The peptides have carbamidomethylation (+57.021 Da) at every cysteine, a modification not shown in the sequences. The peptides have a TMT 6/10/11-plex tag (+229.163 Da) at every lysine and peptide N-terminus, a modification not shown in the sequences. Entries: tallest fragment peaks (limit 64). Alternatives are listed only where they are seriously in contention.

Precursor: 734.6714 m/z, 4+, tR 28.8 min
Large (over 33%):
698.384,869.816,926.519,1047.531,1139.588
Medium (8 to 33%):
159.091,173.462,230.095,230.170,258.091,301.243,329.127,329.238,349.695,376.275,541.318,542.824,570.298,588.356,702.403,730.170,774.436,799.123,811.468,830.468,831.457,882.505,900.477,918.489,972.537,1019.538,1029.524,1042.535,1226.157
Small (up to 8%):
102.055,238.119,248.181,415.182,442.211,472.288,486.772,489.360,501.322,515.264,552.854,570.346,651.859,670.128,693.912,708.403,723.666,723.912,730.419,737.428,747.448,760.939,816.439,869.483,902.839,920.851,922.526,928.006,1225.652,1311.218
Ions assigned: 102.055 is immonium E, 159.091 is immonium W, 230.170 is tag ion, 301.243 is a1, 329.238 is b1, 376.275 is y1, 489.360 is y2, 541.318 is b3, 542.824 is b6²⁺, 552.854 is y5²⁺, 570.346 is PDK internal, 651.859 is b8²⁺, 708.403 is b9²⁺, 730.170 is prec-H2O⁴⁺, 730.419 is b13³⁺, 747.448 is y4, 760.939 is y8²⁺, 774.436 is TWEK internal, 799.123 is y14³⁺, 816.439 is b15³⁺, 869.816 is y16³⁺, 926.519 is y11²⁺
Match: VPDKADSMLTWEKEELK - almost certain, 99%
Modifications: only the fixed ones; Chemical formula: C121[13C]16H223N25[15N]4O38S; Precursor mass error: +0.6 ppm; Intensity explained: 34%; Cleavages seen: 9 of 16; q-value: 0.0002; Protein: Tektin-like protein 1 (TEKTL1, Q8IYK2); Protein positions: 191-207; Taxon: Homo sapiens; Neutral mass: 2934.656 Da; Residues whose order the peaks leave open: P2-D3, K4-D6, S7-M8, T10-E12

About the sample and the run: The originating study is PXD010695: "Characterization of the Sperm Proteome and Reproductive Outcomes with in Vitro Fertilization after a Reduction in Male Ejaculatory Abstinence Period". Sample: Homo sapiens. Sample conditions: material: sperm from semen; clinical group: normal. Protein digestion was performed with trypsin. The mass spectrometer used was Orbitrap Fusion, with HCD as the fragmentation method.